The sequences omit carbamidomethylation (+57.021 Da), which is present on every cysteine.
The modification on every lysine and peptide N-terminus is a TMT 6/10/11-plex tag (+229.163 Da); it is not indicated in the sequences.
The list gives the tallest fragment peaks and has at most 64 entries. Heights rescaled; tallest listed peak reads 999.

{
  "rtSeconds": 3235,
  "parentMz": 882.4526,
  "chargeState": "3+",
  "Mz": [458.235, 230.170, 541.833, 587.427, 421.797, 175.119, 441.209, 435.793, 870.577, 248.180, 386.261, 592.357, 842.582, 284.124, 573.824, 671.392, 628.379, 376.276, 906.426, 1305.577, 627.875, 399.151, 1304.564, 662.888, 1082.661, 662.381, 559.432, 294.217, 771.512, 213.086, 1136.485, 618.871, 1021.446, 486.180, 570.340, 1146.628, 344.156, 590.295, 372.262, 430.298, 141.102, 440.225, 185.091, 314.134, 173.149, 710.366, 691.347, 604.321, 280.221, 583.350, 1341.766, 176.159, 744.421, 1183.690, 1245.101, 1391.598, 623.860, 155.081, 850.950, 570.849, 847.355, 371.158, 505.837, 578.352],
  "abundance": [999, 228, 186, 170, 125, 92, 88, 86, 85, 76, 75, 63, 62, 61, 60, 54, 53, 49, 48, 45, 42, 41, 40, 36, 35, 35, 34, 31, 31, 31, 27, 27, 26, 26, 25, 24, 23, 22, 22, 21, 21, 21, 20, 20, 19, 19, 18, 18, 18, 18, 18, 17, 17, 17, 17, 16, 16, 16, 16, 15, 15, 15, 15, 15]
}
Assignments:
155.081,int PG
175.119,y1
185.091,int PS
213.086,int PD
230.170,whole tag
284.124,int PAD
294.217,b1 2+
314.134,int PDT
344.156,y3-NH3
371.158,int SPAD
386.261,b3 2+
399.151,int PADD
435.793,b4 2+
440.225,y4-H2O
441.209,y4-NH3
458.235,y4
486.180,int PADDS
541.833,b6 2+
559.432,a1
583.350,b7-H2O 2+
587.427,b1
592.357,b7 2+
618.871,b8-H2O 2+
627.875,b8 2+
628.379,b8 2+ isotope
662.381,b9-H2O 2+
662.888,b9-H2O 2+ isotope
671.392,b9 2+
771.512,b3
842.582,a4
870.577,b4
906.426,y8
1021.446,y9
1082.661,b6
1136.485,y10
1304.564,y12
1305.577,y12 isotope
1341.766,b9
1391.598,y13
Candidate: KPSVPDTASPADDSFVDPGER
Certainty: confident, 99%
Alternatives: -
Modifications: only the fixed ones | Theoretical neutral mass: 2644.3386 Da | Bonds covered: 12 of 20 | Measured neutral mass: 2644.336 Da | Order taken from the database: P2-S3, P5-D6, P10-A11, S14-D17, P18-E20

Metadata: Species in the dataset: Homo sapiens and Mus musculus. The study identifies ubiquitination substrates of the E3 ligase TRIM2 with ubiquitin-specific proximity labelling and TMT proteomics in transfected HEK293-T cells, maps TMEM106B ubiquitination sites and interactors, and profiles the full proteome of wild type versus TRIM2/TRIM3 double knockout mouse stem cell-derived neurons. Digestion of the proteins employed trypsin. Peptide fragmentation: HCD.